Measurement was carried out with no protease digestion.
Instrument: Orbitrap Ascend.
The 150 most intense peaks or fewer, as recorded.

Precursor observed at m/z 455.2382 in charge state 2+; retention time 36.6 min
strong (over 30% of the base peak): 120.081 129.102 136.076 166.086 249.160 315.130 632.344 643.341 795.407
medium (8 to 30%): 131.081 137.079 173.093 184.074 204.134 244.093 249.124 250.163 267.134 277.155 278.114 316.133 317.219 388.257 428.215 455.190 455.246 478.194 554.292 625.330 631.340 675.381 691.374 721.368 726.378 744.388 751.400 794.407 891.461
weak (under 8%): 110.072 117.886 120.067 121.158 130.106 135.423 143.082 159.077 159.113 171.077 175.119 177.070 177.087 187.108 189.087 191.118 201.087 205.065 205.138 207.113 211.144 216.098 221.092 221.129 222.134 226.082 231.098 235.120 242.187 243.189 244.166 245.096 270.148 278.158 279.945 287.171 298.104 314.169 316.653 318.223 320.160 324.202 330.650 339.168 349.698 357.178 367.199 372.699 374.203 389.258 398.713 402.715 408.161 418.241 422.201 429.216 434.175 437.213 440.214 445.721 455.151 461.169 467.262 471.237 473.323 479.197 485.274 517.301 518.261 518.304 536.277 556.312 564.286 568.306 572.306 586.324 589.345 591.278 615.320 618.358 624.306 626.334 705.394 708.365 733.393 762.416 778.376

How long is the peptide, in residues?
Peptide length = 9 residues.

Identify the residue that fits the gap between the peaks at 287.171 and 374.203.
Gap 87.032: serine (S), residue mass 87.032.

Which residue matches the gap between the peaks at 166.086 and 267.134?
Difference 101.048, in line with threonine (T) (residue mass 101.048).

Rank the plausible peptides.
SAKSPTATF (confidence 0.99)

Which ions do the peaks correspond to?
{"120.08": "immonium F", "131.08": "a2", "159.08": "b2", "166.09": "y1", "249.12": "y2-H2O", "267.13": "y2", "270.15": "b3-NH3", "287.17": "b3", "320.16": "y3-H2O", "357.18": "b4-NH3", "367.20": "y7-H2O++", "372.70": "b8++", "374.20": "b4", "402.72": "y8-H2O++", "518.26": "y5-H2O", "536.28": "y5", "554.29": "b6-H2O", "572.31": "b6", "625.33": "b7-H2O", "626.33": "b7-H2O isotope", "643.34": "b7", "726.38": "b8-H2O", "733.39": "y7-H2O", "744.39": "b8", "751.40": "y7"}

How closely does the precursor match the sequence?
The mass error is +1.6 ppm, as the calculated m/z is 455.2374.

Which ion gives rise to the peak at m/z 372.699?
m/z 372.699 represents b8++, namely the first 8 residues (SAKSPTAT), charge 2+.

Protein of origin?
Vasculin-like protein 1 (GPBP1L1, Q9HC44), residues 18 to 26.

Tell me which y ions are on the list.
y1, y2, y5 and y7.